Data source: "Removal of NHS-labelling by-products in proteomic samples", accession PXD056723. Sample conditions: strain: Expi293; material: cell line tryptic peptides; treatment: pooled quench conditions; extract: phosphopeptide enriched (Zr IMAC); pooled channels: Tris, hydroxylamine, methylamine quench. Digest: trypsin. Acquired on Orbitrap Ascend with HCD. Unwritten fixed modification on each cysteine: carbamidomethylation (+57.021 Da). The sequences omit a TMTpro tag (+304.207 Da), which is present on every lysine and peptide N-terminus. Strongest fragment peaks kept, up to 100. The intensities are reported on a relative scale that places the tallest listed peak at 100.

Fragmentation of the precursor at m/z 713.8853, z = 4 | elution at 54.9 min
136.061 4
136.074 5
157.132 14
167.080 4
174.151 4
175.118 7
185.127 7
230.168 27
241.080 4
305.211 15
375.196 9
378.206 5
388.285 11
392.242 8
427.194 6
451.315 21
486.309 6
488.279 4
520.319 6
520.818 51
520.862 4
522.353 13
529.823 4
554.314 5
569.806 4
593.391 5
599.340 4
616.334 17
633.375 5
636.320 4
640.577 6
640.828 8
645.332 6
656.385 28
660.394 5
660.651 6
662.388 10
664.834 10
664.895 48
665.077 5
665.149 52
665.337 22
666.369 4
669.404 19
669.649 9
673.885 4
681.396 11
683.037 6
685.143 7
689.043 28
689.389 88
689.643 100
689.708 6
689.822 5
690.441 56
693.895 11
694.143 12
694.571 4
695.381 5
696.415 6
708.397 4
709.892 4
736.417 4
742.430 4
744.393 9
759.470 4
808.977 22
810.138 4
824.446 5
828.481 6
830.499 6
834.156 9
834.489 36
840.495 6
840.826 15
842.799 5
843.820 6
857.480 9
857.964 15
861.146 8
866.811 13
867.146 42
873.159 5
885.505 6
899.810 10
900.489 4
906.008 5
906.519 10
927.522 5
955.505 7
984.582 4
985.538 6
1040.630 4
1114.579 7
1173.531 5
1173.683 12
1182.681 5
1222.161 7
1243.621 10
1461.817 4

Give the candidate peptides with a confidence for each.
SKFS[Phospho]PQKEAS[Phospho]PAAK
Chance of being right: 0.99

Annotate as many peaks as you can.
m/z 689.643: prec-98^4+ isotope
m/z 689.389: prec-98^4+
m/z 690.441: y4
m/z 520.818: b4-98^2+
m/z 808.977: y10-98^2+
m/z 451.315: y1
m/z 857.964: y10^2+
m/z 305.211: whole tag
m/z 522.353: y2
m/z 392.242: b1
m/z 696.415: y8-98^2+
m/z 486.309: b3^2+
m/z 830.499: y6-98
m/z 593.391: y3
m/z 633.375: b6-98^2+
m/z 599.340: b7^3+
m/z 569.806: b4^2+
m/z 759.470: y5-98
m/z 1040.630: b4-98

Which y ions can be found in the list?
y1, y2, y3, y4 and y10.

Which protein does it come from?
E3 ubiquitin-protein ligase RAD18 (RAD18, Q9NS91, Homo sapiens), residues 155 to 168.

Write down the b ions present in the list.
b1, b3, b4 and b7.